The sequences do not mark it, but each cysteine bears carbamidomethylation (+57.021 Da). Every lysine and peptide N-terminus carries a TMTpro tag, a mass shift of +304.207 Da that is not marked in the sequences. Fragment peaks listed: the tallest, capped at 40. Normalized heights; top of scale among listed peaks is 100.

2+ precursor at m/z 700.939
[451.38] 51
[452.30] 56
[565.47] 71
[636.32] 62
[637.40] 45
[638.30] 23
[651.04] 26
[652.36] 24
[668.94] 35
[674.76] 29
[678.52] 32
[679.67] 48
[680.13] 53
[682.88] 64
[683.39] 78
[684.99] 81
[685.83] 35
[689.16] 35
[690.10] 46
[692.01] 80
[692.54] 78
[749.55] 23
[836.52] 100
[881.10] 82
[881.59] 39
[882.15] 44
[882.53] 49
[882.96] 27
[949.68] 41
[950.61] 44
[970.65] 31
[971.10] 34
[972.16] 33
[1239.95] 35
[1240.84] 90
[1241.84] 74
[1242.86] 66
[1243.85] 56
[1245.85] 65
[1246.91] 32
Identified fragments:
y(1) +K	451.38
y(3) +AN	636.32
y(4) +L	749.55
y(5) +S	836.52
y(6) +L	949.68
b(1) +F	452.30
b(3) +LS	652.36
b(6) +LAN	950.61
y(2) or b(2)	565.47
prec-H2O++	692.01
Likeliest peptide: FLSLANK
Confidence: 0.99
Modifications: only the fixed ones | Chemical formula: C53[13C]14H111N11[15N]4O16 | Monoisotopic mass: 1399.8684 Da | Explained intensity: 27% | Backbone bonds with an ion: 5 of 6 | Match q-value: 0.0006 | Measured neutral mass: 1399.863 Da

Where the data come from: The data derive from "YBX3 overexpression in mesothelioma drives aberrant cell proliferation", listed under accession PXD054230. Species: Homo sapiens. Conditions of this sample: material: cultured cells; extract: OOPS interface (RNA-bound proteins); mixed conditions: mesothelioma patient-derived cell lines 7T, 8T, 13T and healthy primary control cells. Proteins were cut into peptides with trypsin. The measurements used Orbitrap Fusion Lumos as the mass spectrometer and CID for fragmentation. Fragment masses are of low resolution, good to about 0.5 m/z.